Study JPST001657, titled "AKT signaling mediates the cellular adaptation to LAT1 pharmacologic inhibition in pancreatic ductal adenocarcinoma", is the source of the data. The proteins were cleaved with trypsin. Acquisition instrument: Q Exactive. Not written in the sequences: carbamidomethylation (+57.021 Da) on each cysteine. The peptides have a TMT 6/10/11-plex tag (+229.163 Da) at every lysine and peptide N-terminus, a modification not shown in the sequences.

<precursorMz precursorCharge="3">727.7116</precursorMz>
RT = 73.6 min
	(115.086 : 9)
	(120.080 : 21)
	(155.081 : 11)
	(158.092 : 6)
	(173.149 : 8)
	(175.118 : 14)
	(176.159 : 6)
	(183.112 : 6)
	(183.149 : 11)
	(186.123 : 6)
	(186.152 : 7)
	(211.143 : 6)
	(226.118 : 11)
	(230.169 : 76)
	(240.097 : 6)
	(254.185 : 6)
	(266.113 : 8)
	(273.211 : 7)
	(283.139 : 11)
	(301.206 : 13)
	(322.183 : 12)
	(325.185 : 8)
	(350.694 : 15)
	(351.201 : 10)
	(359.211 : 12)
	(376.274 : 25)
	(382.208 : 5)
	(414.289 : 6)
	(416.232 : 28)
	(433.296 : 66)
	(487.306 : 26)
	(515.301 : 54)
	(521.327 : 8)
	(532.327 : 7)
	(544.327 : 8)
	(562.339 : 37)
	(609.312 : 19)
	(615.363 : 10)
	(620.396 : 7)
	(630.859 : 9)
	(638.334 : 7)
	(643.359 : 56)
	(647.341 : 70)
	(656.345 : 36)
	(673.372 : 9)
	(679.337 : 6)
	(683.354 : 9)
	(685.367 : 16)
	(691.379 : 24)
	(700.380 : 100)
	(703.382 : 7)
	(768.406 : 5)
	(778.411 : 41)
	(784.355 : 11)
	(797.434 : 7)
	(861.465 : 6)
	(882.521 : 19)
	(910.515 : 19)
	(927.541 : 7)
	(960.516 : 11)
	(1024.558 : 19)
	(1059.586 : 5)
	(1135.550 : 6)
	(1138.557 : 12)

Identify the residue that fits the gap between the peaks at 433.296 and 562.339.
gap=129.043; residue=glutamate (E); residue mass=129.043

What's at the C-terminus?
Lysine, symbol K.

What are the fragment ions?
155.08: int(GP), 183.15: int(PL-CO), 211.14: int(PL), 230.17: whole tag, 283.14: int(QGP), 325.19: int(PLN), 359.21: b1, 376.27: y1, 382.21: int(VQGP), 416.23: b2, 433.30: y2, 487.31: a3, 515.30: b3, 544.33: y3-H2O, 562.34: y3, 615.36: a4, 643.36: b4, 673.37: y4-H2O, 683.35: b5-NH3, 691.38: y4, 700.38: b5, 778.41: y5, 797.43: b6, 882.52: a7, 910.52: b7, 960.52: y7-H3PO4, 1024.56: b8, 1059.59: y8-H3PO4

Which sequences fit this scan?
EGVQGPLNVS[Phospho]LSEEGK
ID confidence: almost certain

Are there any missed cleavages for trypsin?
No, none.

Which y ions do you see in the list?
y1, y2, y3, y4 and y5.

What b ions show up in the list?
b1, b2, b3, b4, b5, b6, b7 and b8.

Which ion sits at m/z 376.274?
m/z 376.274 is assigned as y1, that is, the last residue (K), charge 1+.